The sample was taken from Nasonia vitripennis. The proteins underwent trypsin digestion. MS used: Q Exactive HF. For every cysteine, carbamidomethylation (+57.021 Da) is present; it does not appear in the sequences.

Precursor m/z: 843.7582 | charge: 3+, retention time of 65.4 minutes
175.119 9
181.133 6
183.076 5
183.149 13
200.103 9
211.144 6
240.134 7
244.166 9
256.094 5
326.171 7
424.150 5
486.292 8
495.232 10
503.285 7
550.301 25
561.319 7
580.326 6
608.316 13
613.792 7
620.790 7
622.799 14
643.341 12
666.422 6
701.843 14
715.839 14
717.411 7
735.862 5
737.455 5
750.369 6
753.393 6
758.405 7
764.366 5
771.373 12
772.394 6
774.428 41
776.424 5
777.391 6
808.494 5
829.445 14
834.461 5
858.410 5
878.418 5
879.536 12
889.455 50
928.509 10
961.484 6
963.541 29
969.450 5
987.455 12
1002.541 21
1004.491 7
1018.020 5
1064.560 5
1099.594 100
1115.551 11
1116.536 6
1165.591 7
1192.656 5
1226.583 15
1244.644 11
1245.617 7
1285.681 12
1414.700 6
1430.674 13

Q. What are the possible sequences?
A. AQTGHLYSEKEWPIDGGVLLCR - confident, 99%

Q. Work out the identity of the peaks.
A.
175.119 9 y1
181.133 6 ?
183.076 5 b2-17
183.149 13 int(PI-28)
200.103 9 b2
211.144 6 int(PI)
240.134 7 ?
244.166 9 ?
256.094 5 ?
326.171 7 int(PID)
424.150 5 ?
486.292 8 ?
495.232 10 b5
503.285 7 ?
550.301 25 y10^2+
561.319 7 y4
580.326 6 ?
608.316 13 b6
613.792 7 b11-18^2+
620.790 7 ?
622.799 14 b11^2+
643.341 12 y11^2+
666.422 6 ?
701.843 14 ?
715.839 14 b12^2+
717.411 7 y6
735.862 5 ?
737.455 5 ?
750.369 6 ?
753.393 6 ?
758.405 7 ?
764.366 5 b13^2+
771.373 12 b7
772.394 6 ?
774.428 41 y7
776.424 5 ?
777.391 6 y20^3+
808.494 5 ?
829.445 14 ?
834.461 5 ?
858.410 5 b8
878.418 5 b15^2+
879.536 12 ?
889.455 50 y8
928.509 10 ?
961.484 6 y16^2+
963.541 29 ?
969.450 5 b9-18
987.455 12 b9
1002.541 21 y9
1004.491 7 ?
1018.020 5 y17^2+
1064.560 5 ?
1099.594 100 y10
1115.551 11 b10
1116.536 6 ?
1165.591 7 y20^2+
1192.656 5 ?
1226.583 15 b11-18
1244.644 11 ?
1245.617 7 ?
1285.681 12 y11
1414.700 6 ?
1430.674 13 b12